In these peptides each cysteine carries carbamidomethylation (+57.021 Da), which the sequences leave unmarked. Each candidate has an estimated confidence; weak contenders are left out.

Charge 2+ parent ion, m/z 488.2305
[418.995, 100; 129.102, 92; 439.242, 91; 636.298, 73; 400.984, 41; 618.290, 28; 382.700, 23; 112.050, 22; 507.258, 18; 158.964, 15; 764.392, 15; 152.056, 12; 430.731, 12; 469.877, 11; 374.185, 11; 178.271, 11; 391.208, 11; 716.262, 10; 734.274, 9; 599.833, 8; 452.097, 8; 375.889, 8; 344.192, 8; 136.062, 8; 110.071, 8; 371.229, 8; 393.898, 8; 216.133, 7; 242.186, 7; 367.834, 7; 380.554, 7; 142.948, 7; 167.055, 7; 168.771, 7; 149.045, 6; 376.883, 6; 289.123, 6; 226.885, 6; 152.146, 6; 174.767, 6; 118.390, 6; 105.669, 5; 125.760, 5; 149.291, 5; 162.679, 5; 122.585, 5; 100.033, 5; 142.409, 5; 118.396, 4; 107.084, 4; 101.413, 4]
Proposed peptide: LKEYQS[Phospho]K, secure, 99%
Modifications: phosphorylation on S6
Molecular formula: C40H67N10O16P
Calculated monoisotopic mass: 974.4474 Da
Precursor error: -1.0 ppm
Neutral mass: 974.446 Da
Peak identities:
[418.995, 100 ?; 129.102, 92 y1-H2O+; 439.242, 91 precursor-H3PO4++; 636.298, 73 y5-H3PO4+; 400.984, 41 ?; 618.290, 28 ?; 382.700, 23 y6-H3PO4++; 112.050, 22 ?; 507.258, 18 y4-H3PO4+; 158.964, 15 ?; 764.392, 15 y6-H3PO4+; 152.056, 12 ?; 430.731, 12 ?; 469.877, 11 ?; 374.185, 11 ?; 178.271, 11 ?; 391.208, 11 ?; 716.262, 10 y5-H2O+; 734.274, 9 y5+; 599.833, 8 ?; 452.097, 8 ?; 375.889, 8 ?; 344.192, 8 y3-H3PO4+; 136.062, 8 ?; 110.071, 8 ?; 371.229, 8 b3+; 393.898, 8 ?; 216.133, 7 y2-H3PO4+; 242.186, 7 b2+; 367.834, 7 ?; 380.554, 7 ?; 142.948, 7 ?; 167.055, 7 ?; 168.771, 7 ?; 149.045, 6 ?; 376.883, 6 ?; 289.123, 6 ?; 226.885, 6 ?; 152.146, 6 ?; 174.767, 6 ?; 118.390, 6 ?; 105.669, 5 ?; 125.760, 5 ?; 149.291, 5 ?; 162.679, 5 ?; 122.585, 5 ?; 100.033, 5 ?; 142.409, 5 ?; 118.396, 4 ?; 107.084, 4 ?; 101.413, 4 ?]

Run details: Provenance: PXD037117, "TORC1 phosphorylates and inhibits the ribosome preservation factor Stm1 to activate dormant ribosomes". Species in the dataset: Saccharomyces cerevisiae and Homo sapiens. The sample: extract: phosphopeptides (Fe(III)-IMAC enrichment). The measurements were made on Orbitrap Fusion Lumos.